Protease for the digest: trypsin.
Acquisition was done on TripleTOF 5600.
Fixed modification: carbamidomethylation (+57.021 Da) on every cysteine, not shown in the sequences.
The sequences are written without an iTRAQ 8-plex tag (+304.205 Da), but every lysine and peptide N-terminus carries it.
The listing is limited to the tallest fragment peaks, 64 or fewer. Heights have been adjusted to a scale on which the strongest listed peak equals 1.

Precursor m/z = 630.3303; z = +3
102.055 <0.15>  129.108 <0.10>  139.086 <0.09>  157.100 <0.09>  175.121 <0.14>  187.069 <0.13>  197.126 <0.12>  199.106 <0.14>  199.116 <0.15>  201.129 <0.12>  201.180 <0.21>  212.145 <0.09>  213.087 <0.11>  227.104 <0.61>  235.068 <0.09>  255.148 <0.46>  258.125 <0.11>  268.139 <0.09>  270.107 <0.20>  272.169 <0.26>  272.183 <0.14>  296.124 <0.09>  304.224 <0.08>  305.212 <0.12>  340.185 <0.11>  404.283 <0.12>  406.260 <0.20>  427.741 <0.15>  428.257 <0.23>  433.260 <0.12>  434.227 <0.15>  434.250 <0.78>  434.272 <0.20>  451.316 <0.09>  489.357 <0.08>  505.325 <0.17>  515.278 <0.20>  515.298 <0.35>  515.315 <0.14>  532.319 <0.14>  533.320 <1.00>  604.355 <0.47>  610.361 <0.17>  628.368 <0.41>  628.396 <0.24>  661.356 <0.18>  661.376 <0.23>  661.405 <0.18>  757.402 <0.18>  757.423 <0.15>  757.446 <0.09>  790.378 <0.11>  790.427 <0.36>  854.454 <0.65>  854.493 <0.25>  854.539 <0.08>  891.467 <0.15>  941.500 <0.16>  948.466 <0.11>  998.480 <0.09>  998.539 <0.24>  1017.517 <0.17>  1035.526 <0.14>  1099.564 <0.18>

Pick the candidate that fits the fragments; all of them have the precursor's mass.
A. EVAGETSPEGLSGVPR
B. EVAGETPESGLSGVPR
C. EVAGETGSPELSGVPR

The peptide is EVAGETGSPELSGVPR (C). Matches (b and y ions) = 13 for A, 13 for B and 17 for C.

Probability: 99%
Annotated peaks:
immonium E	102.055
y1	175.121
GE internal	187.069
VP internal	197.126
y2-NH3	255.148
y2	272.169
intact tag	305.212
PEL internal	340.185
a1	406.260
y8++	427.741
y4	428.257
b1	434.250
a2	505.325
y5	515.298
b2-H2O	515.315
b2	533.320
b3	604.355
y6-H2O	610.361
y6	628.368
b4	661.376
y7	757.423
b5	790.427
y8	854.454
b6	891.467
y9	941.500
y10	998.539
b8-H2O	1017.517
b8	1035.526
y11	1099.564